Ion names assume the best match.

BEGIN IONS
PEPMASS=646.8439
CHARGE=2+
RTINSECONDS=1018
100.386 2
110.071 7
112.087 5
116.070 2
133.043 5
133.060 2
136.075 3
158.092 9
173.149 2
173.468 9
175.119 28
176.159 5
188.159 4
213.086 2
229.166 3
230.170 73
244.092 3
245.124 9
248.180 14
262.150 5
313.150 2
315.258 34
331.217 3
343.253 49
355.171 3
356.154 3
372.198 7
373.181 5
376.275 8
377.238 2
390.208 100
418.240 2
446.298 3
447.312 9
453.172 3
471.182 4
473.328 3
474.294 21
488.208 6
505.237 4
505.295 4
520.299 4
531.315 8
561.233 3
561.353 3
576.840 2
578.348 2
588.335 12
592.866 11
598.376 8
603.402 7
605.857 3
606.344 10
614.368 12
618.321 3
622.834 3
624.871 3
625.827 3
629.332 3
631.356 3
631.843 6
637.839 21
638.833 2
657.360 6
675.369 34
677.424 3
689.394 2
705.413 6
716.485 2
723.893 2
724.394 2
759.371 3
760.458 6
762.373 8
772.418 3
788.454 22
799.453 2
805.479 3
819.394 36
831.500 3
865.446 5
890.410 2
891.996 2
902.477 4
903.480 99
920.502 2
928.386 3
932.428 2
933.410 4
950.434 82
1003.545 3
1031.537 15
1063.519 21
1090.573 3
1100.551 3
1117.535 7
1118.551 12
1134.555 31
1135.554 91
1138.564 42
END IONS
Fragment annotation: 175.119 is y1 +R, 262.150 is y2 +S, 390.208 is y3 +Q, 505.237 is y4 +D, 618.321 is y5 +L, 762.373 is y7 +GS, 819.394 is y8 +G, 950.434 is y9 +M, 343.253 is b1 +(+229.16)-I, 474.294 is b2 +M, 531.315 is b3 +G, 588.335 is b4 +G, 675.369 is b5 +S, 788.454 is b6 +L, 903.480 is b7 +D, 1031.537 is b8 +Q, 158.092 is y1-NH3, 245.124 is y2-NH3, 372.198 is y3-H2O, 373.181 is y3-NH3, 488.208 is y4-NH3, 932.428 is y9-H2O, 933.410 is y9-NH3, 657.360 is b5-H2O, 1100.551 is b9-H2O, 315.258 is a1, 446.298 is a2, 760.458 is a6, 1003.545 is a8, 637.839 is parent-H2O^2, 244.092 is internal DQ, 112.087 is Imm-R-NH3, 230.170 is whole tag
Possible peptides:
#1 (+229.16)-IMGGSLDQSR (99%)
PTMs: a TMT 6/10/11-plex tag on the N-terminus
Elemental formula: C50[13C]4H94N15[15N]O18S
Intensity explained: 62%
Source protein: T-complex protein 1 subunit theta-like protein (CTHT_0026160, G0S6B5)
Protein's organism: Chaetomium thermophilum
Measured neutral mass: 1291.673 Da
Order not fixed by the main ion series: none

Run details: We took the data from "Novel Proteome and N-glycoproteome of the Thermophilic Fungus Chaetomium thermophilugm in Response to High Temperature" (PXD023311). Organism(s): Thermochaetoides thermophila. Sample details: strain: CGMCC 3.17990; material: mycelium; medium: CCM medium; time: 3 days growth; temperature: 30, 50 and 55 °C mixed in one TMT set; fraction: 9. The enzyme used for digestion was trypsin. The mass spectrometer used was Q Exactive Plus, with HCD as the fragmentation method.